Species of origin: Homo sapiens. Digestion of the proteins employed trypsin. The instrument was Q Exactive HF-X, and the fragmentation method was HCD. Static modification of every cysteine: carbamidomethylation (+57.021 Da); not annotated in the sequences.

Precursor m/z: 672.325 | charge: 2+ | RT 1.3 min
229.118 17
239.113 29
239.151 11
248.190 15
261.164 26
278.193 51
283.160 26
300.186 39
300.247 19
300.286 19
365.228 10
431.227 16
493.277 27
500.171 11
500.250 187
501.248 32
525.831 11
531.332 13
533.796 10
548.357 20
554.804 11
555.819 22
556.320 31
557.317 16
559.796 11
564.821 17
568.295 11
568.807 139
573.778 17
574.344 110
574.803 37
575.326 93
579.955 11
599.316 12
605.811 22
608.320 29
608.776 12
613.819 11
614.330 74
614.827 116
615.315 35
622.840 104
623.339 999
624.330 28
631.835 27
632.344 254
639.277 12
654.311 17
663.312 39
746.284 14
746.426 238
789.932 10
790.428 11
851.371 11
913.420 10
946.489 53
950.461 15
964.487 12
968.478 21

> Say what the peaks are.
y2-NH3 at 261.164, y2 at 278.193, b2-NH3 at 283.160, b2 at 300.186, y3 at 365.228, b3 at 431.227, y5 at 493.277, b4-H3PO4 at 500.250, y11-H3PO4^2 at 554.804, y6-H2O at 574.344, y6-NH3 at 575.326, p-H3PO4^2 at 623.339, y7-NH3 at 632.344, b6-H3PO4 at 654.311, p-H2O^2 at 663.312, y8 at 746.426, b7 at 851.371, y9 at 913.420, y10-H3PO4 at 946.489, b10-H3PO4 at 968.478

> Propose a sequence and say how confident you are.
{"HR(+6.02)MS(+79.97)PGVAGSPR(+6.02)": "secure"}